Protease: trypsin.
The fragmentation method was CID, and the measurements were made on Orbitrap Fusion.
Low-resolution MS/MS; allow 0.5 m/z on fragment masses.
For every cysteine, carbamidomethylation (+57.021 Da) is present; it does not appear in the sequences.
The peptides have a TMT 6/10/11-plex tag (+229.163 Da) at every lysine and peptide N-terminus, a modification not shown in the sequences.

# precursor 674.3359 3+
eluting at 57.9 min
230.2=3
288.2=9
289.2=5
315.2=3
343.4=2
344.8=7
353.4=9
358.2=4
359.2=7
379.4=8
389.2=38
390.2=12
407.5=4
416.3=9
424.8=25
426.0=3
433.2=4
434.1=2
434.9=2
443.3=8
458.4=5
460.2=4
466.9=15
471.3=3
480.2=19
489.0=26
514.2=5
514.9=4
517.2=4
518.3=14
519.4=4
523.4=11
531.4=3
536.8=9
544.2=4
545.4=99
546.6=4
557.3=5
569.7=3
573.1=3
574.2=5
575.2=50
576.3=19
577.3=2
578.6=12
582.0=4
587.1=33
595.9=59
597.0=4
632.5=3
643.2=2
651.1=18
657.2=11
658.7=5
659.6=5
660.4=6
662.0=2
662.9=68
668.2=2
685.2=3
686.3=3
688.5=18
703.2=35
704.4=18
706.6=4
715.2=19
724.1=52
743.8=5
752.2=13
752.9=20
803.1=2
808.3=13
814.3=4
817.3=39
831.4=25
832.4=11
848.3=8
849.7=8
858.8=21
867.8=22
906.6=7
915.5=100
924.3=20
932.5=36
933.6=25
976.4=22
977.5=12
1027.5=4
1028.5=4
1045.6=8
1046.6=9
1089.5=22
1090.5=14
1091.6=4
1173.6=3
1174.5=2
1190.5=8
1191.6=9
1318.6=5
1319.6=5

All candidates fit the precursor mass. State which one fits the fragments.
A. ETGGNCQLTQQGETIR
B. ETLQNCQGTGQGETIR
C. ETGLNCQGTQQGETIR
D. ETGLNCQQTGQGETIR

It's A: ETGGNCQLTQQGETIR.

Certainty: almost certain
Labelled peaks:
545.4,b8 2+
595.9,b9 2+
724.1,b11 2+ or y12 2+
575.2,y5
817.3,b13 2+
389.2,y3
932.5,y8
703.2,y6
587.1,y10 2+ or b9-H2O 2+
489.0,b7 2+
831.4,y7
424.8,b6 2+
933.6,y8 M+1
1089.5,b8
976.4,b7
867.8,b14 2+
752.9,y13 2+
924.3,b15 2+
576.3,y5 M+1
704.4,y6 M+1
466.9,y8 2+
518.3,y4
1090.5,b8 M+1
390.2,y3 M+1
977.5,b7 M+1
832.4,y7 M+1
523.4,y9 2+
288.2,y2
416.3,y7 2+
1190.5,b9
1045.6,y9
848.3,b6
359.2,b1
1319.6,b10 M+1
1318.6,b10
460.2,b2
519.4,y4 M+1
517.2,b3
1028.5,y9-NH3
1173.6,y10
1174.5,y10 M+1